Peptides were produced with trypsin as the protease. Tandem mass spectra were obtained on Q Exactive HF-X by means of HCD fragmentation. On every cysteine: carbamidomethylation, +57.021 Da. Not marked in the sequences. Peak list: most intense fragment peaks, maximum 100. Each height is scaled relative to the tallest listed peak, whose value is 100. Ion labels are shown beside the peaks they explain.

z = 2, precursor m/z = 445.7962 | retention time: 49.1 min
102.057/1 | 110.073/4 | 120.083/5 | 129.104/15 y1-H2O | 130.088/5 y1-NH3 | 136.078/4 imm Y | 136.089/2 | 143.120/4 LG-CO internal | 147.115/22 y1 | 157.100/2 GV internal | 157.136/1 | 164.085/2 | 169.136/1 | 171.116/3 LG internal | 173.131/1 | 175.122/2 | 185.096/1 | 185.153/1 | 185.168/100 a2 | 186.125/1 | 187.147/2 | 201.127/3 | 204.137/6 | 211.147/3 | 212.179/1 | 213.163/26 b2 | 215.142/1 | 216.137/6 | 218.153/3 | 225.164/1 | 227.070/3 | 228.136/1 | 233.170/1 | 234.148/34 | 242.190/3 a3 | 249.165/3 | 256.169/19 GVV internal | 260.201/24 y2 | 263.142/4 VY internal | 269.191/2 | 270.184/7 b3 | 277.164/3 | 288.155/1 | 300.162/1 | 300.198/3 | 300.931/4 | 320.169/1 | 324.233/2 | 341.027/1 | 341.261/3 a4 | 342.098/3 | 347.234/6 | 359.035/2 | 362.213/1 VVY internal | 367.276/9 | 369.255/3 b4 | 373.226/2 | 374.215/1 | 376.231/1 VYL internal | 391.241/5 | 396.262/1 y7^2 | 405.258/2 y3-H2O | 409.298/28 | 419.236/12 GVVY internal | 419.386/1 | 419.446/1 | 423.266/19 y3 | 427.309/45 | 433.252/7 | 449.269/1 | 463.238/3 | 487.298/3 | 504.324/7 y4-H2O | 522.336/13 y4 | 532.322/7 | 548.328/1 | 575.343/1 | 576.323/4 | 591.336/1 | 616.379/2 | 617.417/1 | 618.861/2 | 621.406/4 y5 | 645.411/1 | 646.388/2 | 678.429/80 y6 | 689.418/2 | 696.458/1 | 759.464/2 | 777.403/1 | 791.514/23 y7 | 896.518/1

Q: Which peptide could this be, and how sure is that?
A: VLGVVYLK (confidence 99%)

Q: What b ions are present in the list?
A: b2, b3 and b4.